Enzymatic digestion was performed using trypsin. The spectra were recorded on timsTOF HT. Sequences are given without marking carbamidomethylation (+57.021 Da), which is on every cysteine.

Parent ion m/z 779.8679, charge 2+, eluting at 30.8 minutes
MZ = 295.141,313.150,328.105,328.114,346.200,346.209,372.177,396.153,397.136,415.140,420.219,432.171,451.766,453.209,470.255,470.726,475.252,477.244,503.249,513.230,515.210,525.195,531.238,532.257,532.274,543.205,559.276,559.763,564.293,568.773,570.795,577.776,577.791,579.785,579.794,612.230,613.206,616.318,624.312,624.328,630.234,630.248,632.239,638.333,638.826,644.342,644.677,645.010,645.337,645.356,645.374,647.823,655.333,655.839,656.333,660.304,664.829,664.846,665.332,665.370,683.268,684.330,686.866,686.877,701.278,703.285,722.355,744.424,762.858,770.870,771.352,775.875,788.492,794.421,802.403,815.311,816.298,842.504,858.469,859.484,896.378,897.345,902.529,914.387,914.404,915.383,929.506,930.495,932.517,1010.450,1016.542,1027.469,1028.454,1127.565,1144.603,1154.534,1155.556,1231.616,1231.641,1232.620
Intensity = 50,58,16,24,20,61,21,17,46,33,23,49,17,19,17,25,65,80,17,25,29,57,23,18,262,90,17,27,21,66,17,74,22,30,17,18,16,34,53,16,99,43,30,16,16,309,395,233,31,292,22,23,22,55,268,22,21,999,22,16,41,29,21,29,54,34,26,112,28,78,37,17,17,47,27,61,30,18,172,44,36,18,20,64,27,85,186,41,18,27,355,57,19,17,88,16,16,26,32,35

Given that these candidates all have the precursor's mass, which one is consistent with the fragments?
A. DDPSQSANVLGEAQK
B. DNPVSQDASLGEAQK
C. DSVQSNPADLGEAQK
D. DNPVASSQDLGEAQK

Answer A: DDPSQSANVLGEAQK.

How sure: 99%
Annotation: 295.141 int PSQ-H2O, 313.150 int PSQ, 328.114 b(3), 346.209 y(3), 397.136 b(4)-H2O, 415.140 b(4), 475.252 y(4), 515.210 a(5), 525.195 b(5)-H2O, 532.274 y(5), 543.205 b(5), 564.293 y(11)-NH3^2, 612.230 b(6)-H2O, 613.206 b(6)-NH3, 616.318 y(12)^2, 630.234 b(6), 645.356 y(6), 655.839 y(13)-H2O^2, 656.333 y(13)-NH3^2, 664.846 y(13)^2, 683.268 b(7)-H2O, 701.278 b(7), 722.355 y(14)^2, 744.424 y(7), 770.870 precursor-H2O^2, 771.352 precursor-NH3^2, 815.311 b(8), 858.469 y(8), 896.378 b(9)-H2O, 914.387 b(9), 929.506 y(9), 1010.450 b(10)-NH3, 1016.542 y(10), 1027.469 b(10), 1127.565 y(11)-NH3, 1144.603 y(11), 1231.616 y(12), 1232.620 y(12)+i